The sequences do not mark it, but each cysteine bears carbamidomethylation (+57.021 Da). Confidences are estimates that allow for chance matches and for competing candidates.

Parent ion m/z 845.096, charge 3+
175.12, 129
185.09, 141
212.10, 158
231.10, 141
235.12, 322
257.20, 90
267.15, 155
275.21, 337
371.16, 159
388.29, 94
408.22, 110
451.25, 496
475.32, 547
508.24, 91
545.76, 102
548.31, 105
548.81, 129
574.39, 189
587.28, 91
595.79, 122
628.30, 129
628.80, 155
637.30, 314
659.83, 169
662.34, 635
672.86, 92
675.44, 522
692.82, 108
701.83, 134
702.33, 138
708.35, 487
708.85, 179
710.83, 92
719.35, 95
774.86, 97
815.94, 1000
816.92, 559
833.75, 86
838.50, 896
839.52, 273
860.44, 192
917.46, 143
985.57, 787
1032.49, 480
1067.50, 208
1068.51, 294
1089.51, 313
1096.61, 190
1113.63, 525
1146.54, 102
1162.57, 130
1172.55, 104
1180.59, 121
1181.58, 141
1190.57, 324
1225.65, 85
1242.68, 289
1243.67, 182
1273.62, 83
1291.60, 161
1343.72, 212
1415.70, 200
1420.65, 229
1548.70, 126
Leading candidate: FFRPNPTGDGTTEQFYTVSIKK (0.99)
Mods: none; Molecular formula: C116H173N29O35; Theoretical neutral mass: 2532.2649 Da; Explained intensity: 64%; Bond coverage: 16 of 21; Protein match: Protein ImpD (MXAN_4809, Q1D303); Position in protein: 89-110; Species: Myxococcus xanthus
Fragment ions:
- 838.50: y7
- 985.57: y8
- 662.34: b5
- 475.32: y4
- 1113.63: y9
- 675.44: y6
- 451.25: b3
- 1032.49: b9
- 275.21: y2
- 1190.57: b11
- 637.30: b12-H2O++
- 1089.51: b10
- 1242.68: y10
- 1420.65: b13
- 1343.72: y11
- 860.44: b7
- 1096.61: y9-NH3
- 574.39: y5
- 1291.60: b12
- 371.16: int PTGD
- 212.10: int PN
- 267.15: a2
- 917.46: b8
- 231.10: int TE
- 702.33: b13-H2O++ M+1
- 701.83: b13-H2O++
- 1162.57: a11
- 548.81: y9-NH3++
- 1548.70: b14
- 595.79: b11++
- 548.31: y9-H2O++
- 1172.55: b11-H2O
- 774.86: b14++
- 388.29: y3
- 710.83: b13++
- 508.24: b9-NH3++
- 257.20: y2-H2O
- 1225.65: y10-NH3

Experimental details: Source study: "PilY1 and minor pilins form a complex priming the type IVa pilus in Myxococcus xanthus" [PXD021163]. The sample under study is from Myxococcus xanthus DK 1622. Conditions of this sample: strain: DK1622 derivative. The protein sample was treated with trypsin for digestion. Run on Q Exactive.